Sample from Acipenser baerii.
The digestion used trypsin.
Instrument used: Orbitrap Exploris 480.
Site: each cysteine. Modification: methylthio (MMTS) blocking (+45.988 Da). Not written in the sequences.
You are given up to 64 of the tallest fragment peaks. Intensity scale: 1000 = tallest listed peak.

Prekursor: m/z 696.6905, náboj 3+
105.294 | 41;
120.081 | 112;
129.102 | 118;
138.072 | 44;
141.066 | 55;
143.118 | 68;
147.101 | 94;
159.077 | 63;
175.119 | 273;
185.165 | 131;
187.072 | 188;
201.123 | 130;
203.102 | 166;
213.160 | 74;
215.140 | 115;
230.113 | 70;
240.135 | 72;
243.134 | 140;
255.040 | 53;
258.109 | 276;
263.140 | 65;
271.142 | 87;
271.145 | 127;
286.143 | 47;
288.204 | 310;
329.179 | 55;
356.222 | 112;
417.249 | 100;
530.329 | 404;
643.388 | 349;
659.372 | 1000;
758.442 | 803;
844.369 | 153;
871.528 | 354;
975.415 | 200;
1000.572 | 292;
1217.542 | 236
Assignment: ADAVDDKEMLELVELEIR
Estimated confidence: 99%
Chemical formula: C89H150N22O33S
Error: +1.9 ppm
Bond coverage: 12 of 17
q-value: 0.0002
Stretches of unproven order: A1-D2, V4-E8
Labelled peaks:
659.372 y(5)
758.442 y(6)
530.329 y(4)
871.528 y(7)
288.204 y(2)
1000.572 y(8)
258.109 b(3)
175.119 y(1)
1217.542 b(11)
975.415 b(9)
187.072 b(2)
844.369 b(8)
243.134 int. LE
185.165 int. LV-CO
215.140 int. LE-CO
356.222 int. LEL
417.249 y(3)
213.160 int. LV
230.113 a(3)
159.077 a(2)
286.143 int. DAV